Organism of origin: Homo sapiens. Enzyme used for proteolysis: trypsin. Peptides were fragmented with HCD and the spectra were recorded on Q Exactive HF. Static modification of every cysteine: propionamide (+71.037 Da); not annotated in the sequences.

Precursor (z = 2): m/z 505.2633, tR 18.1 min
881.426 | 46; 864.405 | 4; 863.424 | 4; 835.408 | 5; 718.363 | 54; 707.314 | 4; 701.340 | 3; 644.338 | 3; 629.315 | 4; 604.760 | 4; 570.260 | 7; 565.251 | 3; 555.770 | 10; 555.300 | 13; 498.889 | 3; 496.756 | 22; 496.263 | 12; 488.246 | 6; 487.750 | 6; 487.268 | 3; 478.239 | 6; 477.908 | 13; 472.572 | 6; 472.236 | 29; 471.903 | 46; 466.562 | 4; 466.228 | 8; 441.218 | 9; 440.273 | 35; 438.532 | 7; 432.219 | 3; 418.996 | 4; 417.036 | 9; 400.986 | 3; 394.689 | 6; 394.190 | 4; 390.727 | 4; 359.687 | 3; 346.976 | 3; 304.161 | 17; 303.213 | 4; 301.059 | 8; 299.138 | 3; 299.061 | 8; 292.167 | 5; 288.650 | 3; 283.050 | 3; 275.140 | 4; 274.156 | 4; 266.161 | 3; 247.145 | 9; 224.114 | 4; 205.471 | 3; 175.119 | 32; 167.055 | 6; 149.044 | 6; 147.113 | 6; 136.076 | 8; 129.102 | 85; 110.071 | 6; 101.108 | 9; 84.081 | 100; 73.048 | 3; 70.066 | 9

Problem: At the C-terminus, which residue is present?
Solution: Arginine (R).

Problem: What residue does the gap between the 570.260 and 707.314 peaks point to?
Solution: The gap amounts to 137.054; the matching residue is histidine (H) at residue mass 137.059.

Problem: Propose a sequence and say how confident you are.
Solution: {"KYYDHKR": "confident, 99%"}

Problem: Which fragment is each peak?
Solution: Imm-K-NH3 (84.081), y5 (718.363), y6 (881.426), y3 (440.273), y1 (175.119), parent-NH3 2+ (496.756), y4 (555.300), parent-H2O 2+ (496.263), a1 (101.108), y6 2+ (441.218), Imm-Y (136.076), b4 (570.260), Imm-H (110.071), b2 (292.167), b6 (835.408), y2 (303.213), y6-NH3 (864.405), b2-NH3 (275.140), y6-H2O (863.424), b5 (707.314), b2-H2O (274.156), y5-NH3 (701.340), y5 2+ (359.687)

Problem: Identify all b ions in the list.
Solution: b2, b4, b5 and b6.

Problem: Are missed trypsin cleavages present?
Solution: 2, after K1 and K6.

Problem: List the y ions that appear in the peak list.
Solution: y1, y2, y3, y4, y5 and y6.